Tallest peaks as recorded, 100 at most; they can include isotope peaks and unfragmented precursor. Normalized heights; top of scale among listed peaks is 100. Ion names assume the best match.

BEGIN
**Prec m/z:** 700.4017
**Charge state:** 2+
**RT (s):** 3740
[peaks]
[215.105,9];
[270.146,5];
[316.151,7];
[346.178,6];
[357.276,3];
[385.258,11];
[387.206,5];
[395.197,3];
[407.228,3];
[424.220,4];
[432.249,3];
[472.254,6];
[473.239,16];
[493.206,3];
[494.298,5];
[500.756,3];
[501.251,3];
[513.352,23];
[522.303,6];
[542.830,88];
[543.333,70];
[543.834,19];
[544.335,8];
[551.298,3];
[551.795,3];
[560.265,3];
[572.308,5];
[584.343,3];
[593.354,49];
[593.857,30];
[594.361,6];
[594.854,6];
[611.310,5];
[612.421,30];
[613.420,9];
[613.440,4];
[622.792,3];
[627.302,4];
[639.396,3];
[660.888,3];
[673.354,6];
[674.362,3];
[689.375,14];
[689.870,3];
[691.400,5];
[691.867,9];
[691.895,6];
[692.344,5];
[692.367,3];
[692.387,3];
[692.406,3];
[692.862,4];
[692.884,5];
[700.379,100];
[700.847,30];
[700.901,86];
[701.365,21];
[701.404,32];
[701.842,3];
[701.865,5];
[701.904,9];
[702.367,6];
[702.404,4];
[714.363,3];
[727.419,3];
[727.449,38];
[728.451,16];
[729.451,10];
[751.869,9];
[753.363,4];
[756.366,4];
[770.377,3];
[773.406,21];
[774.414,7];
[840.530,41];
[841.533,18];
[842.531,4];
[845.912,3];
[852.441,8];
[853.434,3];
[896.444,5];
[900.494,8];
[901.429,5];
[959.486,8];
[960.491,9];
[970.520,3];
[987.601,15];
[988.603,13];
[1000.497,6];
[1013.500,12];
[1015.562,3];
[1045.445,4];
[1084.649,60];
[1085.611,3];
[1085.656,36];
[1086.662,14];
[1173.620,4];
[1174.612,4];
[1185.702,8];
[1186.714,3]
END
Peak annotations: [(385.258, "y3"), (513.352, "y4"), (612.421, "y5"), (727.449, "y6"), (840.530, "y7"), (987.601, "y8"), (494.298, "y8++"), (1084.649, "y9"), (542.830, "y9++"), (1185.702, "y10"), (593.354, "y10++"), (215.105, "b2"), (316.151, "b3"), (560.265, "b5"), (673.354, "b6"), (1015.562, "b9"), (584.343, "y10-H2O++"), (395.197, "b4-H2O"), (770.377, "b7-H2O"), (691.400, "precursor-H2O++"), (691.895, "precursor-NH3++"), (346.178, "int. TPF"), (473.239, "int. PFLD"), (572.308, "int. PFLDV"), (543.333, "y9++ isotope"), (543.834, "y9++ 2nd isotope"), (544.335, "y9++ 3rd isotope"), (593.857, "y10++ isotope"), (594.361, "y10++ 2nd isotope"), (613.420, "y5 isotope"), (674.362, "b6 isotope"), (728.451, "y6 isotope"), (729.451, "y6 2nd isotope"), (841.533, "y7 isotope"), (842.531, "y7 2nd isotope"), (988.603, "y8 isotope"), (1085.656, "y9 isotope"), (1086.662, "y9 2nd isotope"), (1186.714, "y10 isotope")]
Proposed peptide: DVTPFLDVKPIR
Confidence in the match: high
Modifications: none | Molecular formula: C65H106N16O18 | Precursor mass error: +1.2 ppm | Intensity explained: 56% | Bonds covered: 8 of 11 | Measured neutral mass: 1398.789 Da | Order taken from the database: D1-V2, P10-R12

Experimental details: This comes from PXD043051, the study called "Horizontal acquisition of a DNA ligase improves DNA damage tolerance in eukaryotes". Species sampled: Adineta vaga. Sample conditions: material: whole animal soluble protein extract. Digestion was done with trypsin. Instrument of acquisition: timsTOF Pro.